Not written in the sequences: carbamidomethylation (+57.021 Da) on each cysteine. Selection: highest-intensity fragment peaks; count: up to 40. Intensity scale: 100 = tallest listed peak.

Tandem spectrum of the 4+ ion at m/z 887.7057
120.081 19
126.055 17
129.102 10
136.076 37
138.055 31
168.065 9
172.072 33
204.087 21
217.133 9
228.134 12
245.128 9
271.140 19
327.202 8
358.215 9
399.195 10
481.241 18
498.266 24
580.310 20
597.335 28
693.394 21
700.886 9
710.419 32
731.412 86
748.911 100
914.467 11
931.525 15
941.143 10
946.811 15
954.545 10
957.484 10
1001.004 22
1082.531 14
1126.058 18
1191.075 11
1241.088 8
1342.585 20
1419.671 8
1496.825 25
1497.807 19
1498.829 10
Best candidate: GNVQVVIPFLTESYSSSQDPPEKSIPICTLKN (prob. 0.90)
Formula: C157H251N39O52S | Calculated mass: 3546.7916 Da | Error: +0.6 ppm | Bond coverage: 13 of 31 | Measured neutral mass: 3546.794 Da | Residues the ladder does not order: G1-N2, P8-F9, T11-E12, S16-D19, P20-N32
Peak identities: {"y13": 1496.825, "y13++": 748.911, "y17++": 957.484, "y18++": 1001.004, "y19++": 1082.531, "y20++": 1126.058, "y22++": 1241.088, "y25+++": 946.811, "b2": 172.072, "b3": 271.140, "b4": 399.195, "b5": 498.266, "b6": 597.335, "b7": 710.419, "b9": 954.545, "b5-NH3": 481.241, "b6-NH3": 580.310, "b7-NH3": 693.394, "internal PF-CO": 217.133, "internal VQ": 228.134, "internal PF": 245.128, "internal VQV": 327.202, "internal IPF": 358.215, "immonium F": 120.081, "immonium Y": 136.076}

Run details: The sample originates from Homo sapiens. Sample conditions: strain: Jurkat; extract: K-GG peptide immunoprecipitation; method: SILAC triple labelling (light/medium/heavy), basic reversed-phase fractionation; fraction: basic reversed-phase fraction 8. The data were collected using HCD fragmentation.